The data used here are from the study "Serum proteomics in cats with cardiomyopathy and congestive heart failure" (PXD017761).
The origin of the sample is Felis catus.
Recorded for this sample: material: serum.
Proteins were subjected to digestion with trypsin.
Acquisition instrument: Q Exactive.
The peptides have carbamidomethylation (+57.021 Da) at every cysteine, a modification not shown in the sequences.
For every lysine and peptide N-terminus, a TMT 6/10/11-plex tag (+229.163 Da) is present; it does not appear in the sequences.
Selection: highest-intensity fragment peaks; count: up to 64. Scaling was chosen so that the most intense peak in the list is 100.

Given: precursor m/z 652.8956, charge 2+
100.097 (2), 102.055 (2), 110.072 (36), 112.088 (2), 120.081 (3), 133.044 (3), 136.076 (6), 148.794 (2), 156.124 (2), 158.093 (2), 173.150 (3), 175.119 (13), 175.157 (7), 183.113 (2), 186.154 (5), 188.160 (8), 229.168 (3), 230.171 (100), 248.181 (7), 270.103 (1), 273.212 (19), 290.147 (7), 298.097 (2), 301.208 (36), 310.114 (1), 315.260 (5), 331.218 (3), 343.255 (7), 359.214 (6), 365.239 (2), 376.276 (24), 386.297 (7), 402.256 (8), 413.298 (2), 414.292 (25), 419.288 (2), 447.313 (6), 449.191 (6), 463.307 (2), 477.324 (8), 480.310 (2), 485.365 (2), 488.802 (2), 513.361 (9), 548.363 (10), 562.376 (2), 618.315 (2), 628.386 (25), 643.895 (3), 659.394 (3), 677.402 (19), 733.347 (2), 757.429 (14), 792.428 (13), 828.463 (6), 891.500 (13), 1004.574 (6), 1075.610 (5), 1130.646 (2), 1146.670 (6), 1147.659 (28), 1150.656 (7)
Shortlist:
- AIVDEATK (prob. 99%)
Formula: C52[13C]8H103N11[15N]2O18
Monoisotopic mass: 1303.7753 Da
Explained intensity: 61%
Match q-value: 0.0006
Protein match: Apolipoprotein A-I (APOA1, A0ABI7YH13)
Position in protein: 304-311
Termini: one end was not made by the enzyme
Residues whose order the peaks leave open: none
Matched peaks: {"intact tag": 230.171, "b1": 301.208, "b2": 414.292, "b4": 628.386, "y1": 376.276, "y4": 677.402, "a1": 273.212, "b5": 757.429, "y6": 891.500, "y5": 792.428, "y3": 548.363, "b3": 513.361, "y2": 477.324, "a2": 386.297, "b6": 828.463, "y7": 1004.574, "parent-H2O++": 643.895, "y4-H2O": 659.394, "Imm-E": 102.055, "a3": 485.365}